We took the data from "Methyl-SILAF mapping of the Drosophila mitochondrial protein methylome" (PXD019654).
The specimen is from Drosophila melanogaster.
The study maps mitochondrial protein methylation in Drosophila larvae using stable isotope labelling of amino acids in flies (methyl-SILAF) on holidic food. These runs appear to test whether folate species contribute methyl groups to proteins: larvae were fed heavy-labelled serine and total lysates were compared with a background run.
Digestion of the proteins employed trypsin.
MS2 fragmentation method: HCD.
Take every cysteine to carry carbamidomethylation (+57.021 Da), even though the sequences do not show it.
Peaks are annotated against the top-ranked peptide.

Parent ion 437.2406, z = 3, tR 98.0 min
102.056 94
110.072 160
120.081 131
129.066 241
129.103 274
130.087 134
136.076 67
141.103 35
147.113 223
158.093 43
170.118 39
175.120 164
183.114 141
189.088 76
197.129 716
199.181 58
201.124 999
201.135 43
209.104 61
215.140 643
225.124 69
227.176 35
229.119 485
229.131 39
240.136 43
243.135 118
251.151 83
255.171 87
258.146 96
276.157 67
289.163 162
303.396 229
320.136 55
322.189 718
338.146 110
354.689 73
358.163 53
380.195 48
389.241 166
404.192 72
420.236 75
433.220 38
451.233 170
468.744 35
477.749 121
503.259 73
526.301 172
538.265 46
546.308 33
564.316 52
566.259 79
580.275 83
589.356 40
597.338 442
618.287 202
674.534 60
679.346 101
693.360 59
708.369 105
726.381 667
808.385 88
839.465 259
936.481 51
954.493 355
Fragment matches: 322.189 = AHL internal | 726.381 = y6 | 215.140 = a2 | 597.338 = y5 | 954.493 = y8 | 129.103 = y1-H2O | 839.465 = y7 | 147.113 = y1 | 526.301 = y4 | 451.233 = LEAH internal | 389.241 = y3 | 110.072 = imm(H) | 130.087 = y1-NH3 | 477.749 = y8 2+ | 243.135 = b2 | 338.146 = EAH internal | 708.369 = y6-H2O | 258.146 = y2-H2O | 102.056 = a1 | 420.236 = y7 2+ | 354.689 = y6-H2O 2+ | 225.124 = b2-H2O | 276.157 = y2 | 320.136 = EAH-H2O internal | 358.163 = DLE internal | 936.481 = y8-H2O | 380.195 = HLE internal | 468.744 = y8-H2O 2+
Proposed peptide: EIIDLEAHLEK (firm)
Mods: none
Formula: C58H96N14O20
Theoretical neutral mass: 1308.6925 Da
Mass error: +5.7 ppm
Explained intensity: 53%
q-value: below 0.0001
From protein: V-type proton ATPase subunit a (Vha100-2, Q9VE75)